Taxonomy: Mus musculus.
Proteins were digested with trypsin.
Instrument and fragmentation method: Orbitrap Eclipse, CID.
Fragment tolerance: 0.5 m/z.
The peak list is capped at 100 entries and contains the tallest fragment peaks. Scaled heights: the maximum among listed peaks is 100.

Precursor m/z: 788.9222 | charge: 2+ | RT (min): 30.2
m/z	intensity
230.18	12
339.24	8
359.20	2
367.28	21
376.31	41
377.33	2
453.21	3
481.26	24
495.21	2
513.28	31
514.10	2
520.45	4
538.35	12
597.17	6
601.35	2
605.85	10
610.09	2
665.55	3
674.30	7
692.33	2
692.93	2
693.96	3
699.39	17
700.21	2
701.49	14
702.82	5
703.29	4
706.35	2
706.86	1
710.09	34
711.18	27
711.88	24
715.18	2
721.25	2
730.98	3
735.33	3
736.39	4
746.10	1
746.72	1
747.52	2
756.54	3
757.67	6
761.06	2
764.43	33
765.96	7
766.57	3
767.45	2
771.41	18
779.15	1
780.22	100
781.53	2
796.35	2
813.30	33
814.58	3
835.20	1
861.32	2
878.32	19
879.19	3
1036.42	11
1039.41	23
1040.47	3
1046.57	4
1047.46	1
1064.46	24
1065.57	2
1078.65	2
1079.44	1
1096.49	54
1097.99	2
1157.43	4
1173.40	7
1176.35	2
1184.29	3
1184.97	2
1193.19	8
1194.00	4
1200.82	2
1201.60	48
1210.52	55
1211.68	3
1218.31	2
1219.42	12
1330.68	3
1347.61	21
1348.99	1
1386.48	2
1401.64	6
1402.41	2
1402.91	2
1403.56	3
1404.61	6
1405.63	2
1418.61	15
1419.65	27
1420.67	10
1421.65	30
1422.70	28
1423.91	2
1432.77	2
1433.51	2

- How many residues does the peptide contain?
  The peptide is 9 residues long.

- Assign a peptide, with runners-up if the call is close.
  [+229.1629]-HNGPENWHK[+229.1629]
Chance of being right: 0.99
Not ruled out: none

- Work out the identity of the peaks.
  y1 (376.31), y2 (513.28), y3 (699.39), y4 (813.30), y6 (1039.41), y7 (1096.49), y8 (1210.52), y8(2+) (605.85), b1 (367.28), b2 (481.26), b3 (538.35), b5 (764.43), b6 (878.32), b7 (1064.46), b8 (1201.60), y2-18 (495.21), y4-17 (796.35), b7-18 (1046.57), a1 (339.24), a2 (453.21), a5 (736.39), a7 (1036.42), p-18(2+) (780.22), y1 isotope (377.33), y2 isotope (514.10), y3 isotope (700.21), b6 isotope (879.19), y6 isotope (1040.47), b7 isotope (1065.57), y8 isotope (1211.68)

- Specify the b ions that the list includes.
  b1, b2, b3, b5, b6, b7 and b8.